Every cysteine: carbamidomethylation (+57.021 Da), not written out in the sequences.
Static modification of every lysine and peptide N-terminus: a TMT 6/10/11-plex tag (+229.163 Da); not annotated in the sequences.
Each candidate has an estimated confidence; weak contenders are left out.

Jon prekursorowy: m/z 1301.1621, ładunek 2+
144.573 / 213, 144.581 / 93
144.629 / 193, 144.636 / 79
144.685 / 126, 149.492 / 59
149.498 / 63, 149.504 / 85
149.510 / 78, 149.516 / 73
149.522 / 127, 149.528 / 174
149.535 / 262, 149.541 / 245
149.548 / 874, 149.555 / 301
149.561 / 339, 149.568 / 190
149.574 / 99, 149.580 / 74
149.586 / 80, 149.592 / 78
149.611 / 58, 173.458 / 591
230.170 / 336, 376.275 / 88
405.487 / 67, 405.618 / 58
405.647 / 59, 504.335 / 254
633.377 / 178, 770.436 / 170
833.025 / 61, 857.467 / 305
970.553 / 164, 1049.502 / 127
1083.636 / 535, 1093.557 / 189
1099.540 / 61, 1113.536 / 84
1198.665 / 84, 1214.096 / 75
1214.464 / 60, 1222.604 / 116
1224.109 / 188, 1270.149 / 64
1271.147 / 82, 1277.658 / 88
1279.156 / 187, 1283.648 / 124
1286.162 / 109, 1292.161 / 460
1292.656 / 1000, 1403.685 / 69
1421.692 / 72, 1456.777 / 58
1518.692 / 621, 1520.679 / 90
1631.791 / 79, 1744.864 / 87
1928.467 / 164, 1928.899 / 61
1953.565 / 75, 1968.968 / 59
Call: GESGQSTNREQDLLSHEQK 99%
Modifications: only the fixed ones
Cleavages seen: 9 of 18
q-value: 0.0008
Protein: Semenogelin-1 (SEMG1, P04279)
Protein positions: 405-423
Taxon: Homo sapiens
Residues the ladder does not order: G1-E2, S3-Q11
Interpreted peaks: 1292.656 [p-17^2+], 1518.692 [b12], 1083.636 [y7], 1292.161 [p-18^2+], 230.170 [cleaved tag], 857.467 [y5], 504.335 [y2], 1093.557 [y17^2+], 633.377 [y3], 770.436 [y4], 970.553 [y6], 1049.502 [b17^2+], 376.275 [y1], 1744.864 [b14], 1113.536 [b18^2+], 1198.665 [y8], 1631.791 [b13], 1403.685 [b11], 1968.968 [b16]

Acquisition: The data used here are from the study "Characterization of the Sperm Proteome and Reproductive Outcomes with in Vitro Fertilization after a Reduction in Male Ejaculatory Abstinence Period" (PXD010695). The sample was prepared from Homo sapiens. The sample: material: sperm from semen; clinical group: normal. The sample was digested using trypsin. Recorded with HCD fragmentation (instrument: Orbitrap Fusion).